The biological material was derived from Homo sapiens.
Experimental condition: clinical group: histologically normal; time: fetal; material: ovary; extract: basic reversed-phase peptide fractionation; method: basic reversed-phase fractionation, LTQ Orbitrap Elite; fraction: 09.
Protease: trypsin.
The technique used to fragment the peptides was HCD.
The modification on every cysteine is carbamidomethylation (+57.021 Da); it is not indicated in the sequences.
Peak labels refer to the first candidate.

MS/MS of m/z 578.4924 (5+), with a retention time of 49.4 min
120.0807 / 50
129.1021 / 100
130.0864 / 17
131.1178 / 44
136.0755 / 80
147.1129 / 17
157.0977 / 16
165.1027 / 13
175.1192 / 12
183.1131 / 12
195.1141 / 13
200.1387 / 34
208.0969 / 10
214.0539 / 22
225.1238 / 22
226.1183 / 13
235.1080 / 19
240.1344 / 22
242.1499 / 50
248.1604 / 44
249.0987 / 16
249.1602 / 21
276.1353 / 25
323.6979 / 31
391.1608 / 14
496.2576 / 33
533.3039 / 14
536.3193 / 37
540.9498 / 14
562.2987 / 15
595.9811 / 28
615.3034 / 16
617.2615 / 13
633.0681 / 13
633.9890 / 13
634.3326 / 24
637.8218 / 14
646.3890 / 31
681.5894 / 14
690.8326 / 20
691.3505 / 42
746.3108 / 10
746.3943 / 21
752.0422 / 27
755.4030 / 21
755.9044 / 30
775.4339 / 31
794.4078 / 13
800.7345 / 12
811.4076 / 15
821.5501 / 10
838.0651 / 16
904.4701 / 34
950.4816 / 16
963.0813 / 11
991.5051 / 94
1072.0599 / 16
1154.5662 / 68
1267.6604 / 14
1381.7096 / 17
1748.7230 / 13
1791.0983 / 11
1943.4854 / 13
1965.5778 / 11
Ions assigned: y1+ +K (147.11); y2+ +T (248.16); y4+ +RE (533.30); y5+ +L (646.39); y5++ (323.70); y6+ +E (775.43); y7+ +E (904.47); y8+ +S (991.51); y8++ (496.26); y9+ +Y (1154.57); y10+ +I (1267.66); y10++ (634.33); y11+ +N (1381.71); y11++ (691.35); y12++ +K (755.40); y15++ +DFQ (950.48); y15+++ (633.99); b2+ +LQ (242.15); b13++ (811.41); y1-H2O+ (129.10); y1-NH3+ (130.09); y12-H2O++ (746.39); b2-NH3+ (225.12); internal M(ox)K (276.14); internal DFQ (391.16); imm(F) (120.08); imm(Y) (136.08); y12++ iso1 (755.90)
Candidate peptides: {"LQTM(ox)KEELDFQKNIYSEELRETK": "99%"}
Modifications: oxidation on M4 | Monoisotopic mass: 2887.4273 Da | Precursor mass error: -0.6 ppm | Matched intensity: 61% | Taxon: Homo sapiens | Precursor neutral mass: 2887.426 Da | Order not fixed by the main ion series: L1-Q2, T3-L8, D9-Q11, R20-E21